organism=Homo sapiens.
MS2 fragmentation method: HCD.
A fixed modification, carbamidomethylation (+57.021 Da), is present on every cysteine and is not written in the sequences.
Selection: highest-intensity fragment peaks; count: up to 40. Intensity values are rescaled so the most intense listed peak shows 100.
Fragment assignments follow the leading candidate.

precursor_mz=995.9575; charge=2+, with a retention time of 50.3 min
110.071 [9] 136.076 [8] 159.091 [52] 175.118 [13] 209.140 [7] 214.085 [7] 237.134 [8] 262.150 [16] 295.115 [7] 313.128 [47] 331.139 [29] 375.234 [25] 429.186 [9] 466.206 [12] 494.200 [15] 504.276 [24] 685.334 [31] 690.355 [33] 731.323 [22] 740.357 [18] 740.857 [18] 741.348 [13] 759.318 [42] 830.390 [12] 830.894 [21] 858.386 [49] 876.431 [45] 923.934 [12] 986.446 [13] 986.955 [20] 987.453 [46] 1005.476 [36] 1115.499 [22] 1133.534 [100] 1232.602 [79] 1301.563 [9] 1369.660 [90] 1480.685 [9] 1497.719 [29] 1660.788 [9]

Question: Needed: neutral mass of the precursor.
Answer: Mass (neutral) 1989.900 Da, computed as (m/z − 1.00728) × 2.

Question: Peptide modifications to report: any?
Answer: None to report.

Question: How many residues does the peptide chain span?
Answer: It has 15 residues.

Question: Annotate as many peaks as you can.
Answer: y1 +R 175.12 | y2 +S 262.15 | y3 +L 375.23 | y4 +E 504.28 | y5 +W 690.36 | y6 +W 876.43 | y7 +E 1005.48 | y8 +Q 1133.53 | y9 +V 1232.60 | y10 +H 1369.66 | y10++ 685.33 | y11 +Q 1497.72 | y12 +Y 1660.79 | y12++ 830.89 | y13++ +W 923.93 | b3 +GSW 331.14 | b4 +Y 494.20 | b6 +QH 759.32 | b7 +V 858.39 | b8 +Q 986.45 | b10 +EW 1301.56 | y11-NH3 1480.69 | y11-H2O++ 740.36 | b3-H2O 313.13 | a4 466.21 | a6 731.32 | a7 830.39 | p-H2O++ 986.96 | p-NH3++ 987.45 | internal-HV-CO 209.14 | internal-HV 237.13 | internal-YQH 429.19 | immonium H 110.07 | immonium Y 136.08 | immonium W 159.09 | y11-H2O++ isotope 740.86

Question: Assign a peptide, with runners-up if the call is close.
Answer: GSWYQHVQEWWELSR [99%]

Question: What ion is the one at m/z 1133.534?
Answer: For m/z 1133.534, the assignment is y8: the last 8 residues (QEWWELSR), charge 1+.

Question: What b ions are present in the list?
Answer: b3, b4, b6, b7, b8 and b10.

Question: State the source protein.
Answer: Sulfotransferase 1A1 (SULT1A1, P50225), residues 170 to 184; number of other genes with the same peptide: 3.

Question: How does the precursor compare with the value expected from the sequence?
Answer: Expected m/z 995.9634; deviation -5.9 ppm.